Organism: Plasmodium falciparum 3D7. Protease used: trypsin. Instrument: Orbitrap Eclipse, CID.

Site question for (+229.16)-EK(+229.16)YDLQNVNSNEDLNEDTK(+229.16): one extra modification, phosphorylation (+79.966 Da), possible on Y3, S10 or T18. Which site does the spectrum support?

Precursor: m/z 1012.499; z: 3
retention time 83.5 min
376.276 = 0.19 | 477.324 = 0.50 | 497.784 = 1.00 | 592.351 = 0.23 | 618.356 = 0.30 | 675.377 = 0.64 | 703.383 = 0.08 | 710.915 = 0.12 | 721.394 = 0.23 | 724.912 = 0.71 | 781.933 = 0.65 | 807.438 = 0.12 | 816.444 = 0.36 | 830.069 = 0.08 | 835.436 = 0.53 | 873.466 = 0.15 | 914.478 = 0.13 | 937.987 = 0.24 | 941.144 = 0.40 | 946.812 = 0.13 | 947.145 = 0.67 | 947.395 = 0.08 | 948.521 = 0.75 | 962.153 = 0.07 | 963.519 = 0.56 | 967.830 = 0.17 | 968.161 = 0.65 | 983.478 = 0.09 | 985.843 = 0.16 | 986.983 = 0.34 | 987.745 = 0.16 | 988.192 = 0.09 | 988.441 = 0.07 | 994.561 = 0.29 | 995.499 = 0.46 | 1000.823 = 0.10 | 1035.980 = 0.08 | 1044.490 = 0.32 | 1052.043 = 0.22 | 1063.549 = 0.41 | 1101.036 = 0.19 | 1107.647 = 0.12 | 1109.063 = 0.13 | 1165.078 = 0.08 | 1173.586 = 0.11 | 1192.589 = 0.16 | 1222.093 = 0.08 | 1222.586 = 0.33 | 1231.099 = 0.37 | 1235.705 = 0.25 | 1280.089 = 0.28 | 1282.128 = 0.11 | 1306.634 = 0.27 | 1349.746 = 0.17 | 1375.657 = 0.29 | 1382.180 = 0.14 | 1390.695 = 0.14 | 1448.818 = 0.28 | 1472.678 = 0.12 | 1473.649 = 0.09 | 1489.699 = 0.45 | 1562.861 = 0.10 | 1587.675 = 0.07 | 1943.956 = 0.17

The answer is S10, corresponding to (+229.16)-EK(+229.16)YDLQNVNS(+79.97)NEDLNEDTK(+229.16). On the basis of b4 2+ at 497.784, b8 2+ at 724.912 and b9 2+ at 781.933, the site that fits is S10, not Y3. Checked against y2 at 477.324, y5 at 835.436 and y6 at 948.521: S10 fits, no fit for T18.

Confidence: 0.90
Not ruled out: (+229.16)-K(+229.16)EYDLQNVNS(+79.97)NEDLNEDTK(+229.16), 0.10
Assignments, assuming the first:
- 376.28: y1 +K(+229.16)
- 477.32: y2 +T
- 592.35: y3 +D
- 721.39: y4 +E
- 835.44: y5 +N
- 948.52: y6 +L
- 1063.55: y7 +D
- 1192.59: y8 +E
- 1306.63: y9 +N
- 1587.68: y11 +NS(+79.97)
- 994.56: b4
- 497.78: b4 2+
- 1107.65: b5 +L
- 1235.71: b6 +Q
- 618.36: b6 2+
- 1349.75: b7 +N
- 675.38: b7 2+
- 1448.82: b8 +V
- 724.91: b8 2+
- 1562.86: b9 +N
- 781.93: b9 2+
- 986.98: b12 2+ +S(+79.97)NE
- 1044.49: b13 2+ +D
- 1101.04: b14 2+ +L
- 1280.09: b17 2+ +NED
- 703.38: y4-H2O
- 1375.66: y10-H3PO4
- 1489.70: y11-H3PO4
- 1943.96: y15-H3PO4
- 816.44: b10-H3PO4 2+
- 873.47: b11-H3PO4 2+
- 937.99: b12-H3PO4 2+
- 995.50: b13-H3PO4 2+
- 1035.98: b13-NH3 2+
- 1052.04: b14-H3PO4 2+
- 1109.06: b15-H3PO4 2+
- 1173.59: b16-H3PO4 2+
- 1231.10: b17-H3PO4 2+